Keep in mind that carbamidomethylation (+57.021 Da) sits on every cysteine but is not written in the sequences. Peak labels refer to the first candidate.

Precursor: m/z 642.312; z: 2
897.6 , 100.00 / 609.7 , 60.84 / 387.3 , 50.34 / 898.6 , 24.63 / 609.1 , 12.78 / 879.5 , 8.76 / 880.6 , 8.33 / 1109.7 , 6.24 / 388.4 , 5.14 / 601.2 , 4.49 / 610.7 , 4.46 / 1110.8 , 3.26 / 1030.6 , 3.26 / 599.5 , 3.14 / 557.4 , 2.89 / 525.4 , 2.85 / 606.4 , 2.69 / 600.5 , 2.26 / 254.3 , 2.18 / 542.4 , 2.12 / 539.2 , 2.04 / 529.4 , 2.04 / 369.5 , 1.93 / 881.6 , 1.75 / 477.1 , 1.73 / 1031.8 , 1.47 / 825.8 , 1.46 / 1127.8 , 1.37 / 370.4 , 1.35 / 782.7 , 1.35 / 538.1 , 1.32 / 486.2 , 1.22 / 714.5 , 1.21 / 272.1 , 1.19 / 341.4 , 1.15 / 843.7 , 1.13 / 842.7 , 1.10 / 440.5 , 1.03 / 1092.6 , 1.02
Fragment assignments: b2 at 254.3, y3 at 387.3, y3 isotope at 388.4, b5 at 529.4, y5 at 601.2, b9-H2O at 879.5, b9 at 897.6, b9 isotope at 898.6, y10 at 1030.6, y10 isotope at 1031.8
Top candidate: RPGSMGPVDPN[+0.9840]R
ID confidence: good
PTMs: deamidation on N11
Molecular formula: C52H86N18O18S
Monoisotopic mass: 1282.6088 Da
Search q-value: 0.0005
From protein: Large ribosomal subunit protein uL3 (rplC, P42920)
Residues: 142-153
Taxon: Bacillus subtilis
Stretches of unproven order: R1-P2, G3-M5, G6-P7, V8-D9, P10-R12

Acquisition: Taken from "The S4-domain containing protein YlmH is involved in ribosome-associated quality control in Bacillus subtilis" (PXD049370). The sample analysed here came from Bacillus subtilis subsp. subtilis str. 168. The sample: strain: 168; material: cells; medium: LB; extract: anti-FLAG affinity pull-down, in-gel tryptic digest. Enzymatic digestion was performed using trypsin. MS instrument: Q Exactive Plus. MS2 resolution: low (0.5 m/z tolerance).